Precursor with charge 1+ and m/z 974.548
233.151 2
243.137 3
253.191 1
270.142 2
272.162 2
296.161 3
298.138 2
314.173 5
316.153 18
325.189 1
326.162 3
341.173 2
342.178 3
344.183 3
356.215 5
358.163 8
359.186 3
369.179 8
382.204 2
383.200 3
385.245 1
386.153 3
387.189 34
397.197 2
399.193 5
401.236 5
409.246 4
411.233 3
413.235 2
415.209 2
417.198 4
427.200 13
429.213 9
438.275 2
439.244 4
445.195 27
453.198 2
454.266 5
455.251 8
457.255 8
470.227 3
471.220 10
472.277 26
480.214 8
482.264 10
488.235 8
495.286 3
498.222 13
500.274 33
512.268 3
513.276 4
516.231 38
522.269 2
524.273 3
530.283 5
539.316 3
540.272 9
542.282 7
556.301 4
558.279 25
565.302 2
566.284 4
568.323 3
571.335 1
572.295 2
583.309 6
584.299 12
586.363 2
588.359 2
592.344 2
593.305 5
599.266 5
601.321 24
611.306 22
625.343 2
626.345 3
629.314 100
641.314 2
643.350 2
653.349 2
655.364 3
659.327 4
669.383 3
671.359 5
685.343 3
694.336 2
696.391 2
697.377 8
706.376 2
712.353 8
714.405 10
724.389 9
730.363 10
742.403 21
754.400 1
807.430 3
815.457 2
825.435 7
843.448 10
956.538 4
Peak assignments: b6 = 629.314 | b4 = 387.189 | b5 = 500.274 | int(SDLE) = 445.195 | a5 = 472.277 | a6 = 601.321 | b6-H2O = 611.306 | b7 = 742.403 | int(LSD) = 316.153 | b5-H2O = 482.264 | a7 = 714.405 | b8 = 843.448 | b7-H2O = 724.389 | int(DLE) = 358.163 | b4-H2O = 369.179 | b8-H2O = 825.435 | int(LEI) = 356.215 | parent-H2O = 956.538 | int(EIT) = 344.183 | a8 = 815.457 | int(LSD-H2O) = 298.138 | y5 = 588.359 | y2 = 233.151 | b3 = 272.162
Sequences that fit:
1. ALSDLEITL: 99%
Formula: C43H75N9O16; Calculated monoisotopic mass: 973.5332 Da; Cleavages seen: 6 of 8; Protein: Fermitin family homolog 2 (FERMT2, Q96AC1); Neutral mass: 973.541 Da

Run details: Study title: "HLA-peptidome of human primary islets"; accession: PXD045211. Sample species: Homo sapiens. The sample: material: pancreatic islets; clinical group: non-diabetic donor; treatment: none (untreated); extract: HLA class I-bound peptides (W6/32 immunoprecipitation). The analysis was done without digesting the sample with a protease. The experiment used timsTOF SCP as its mass spectrometer.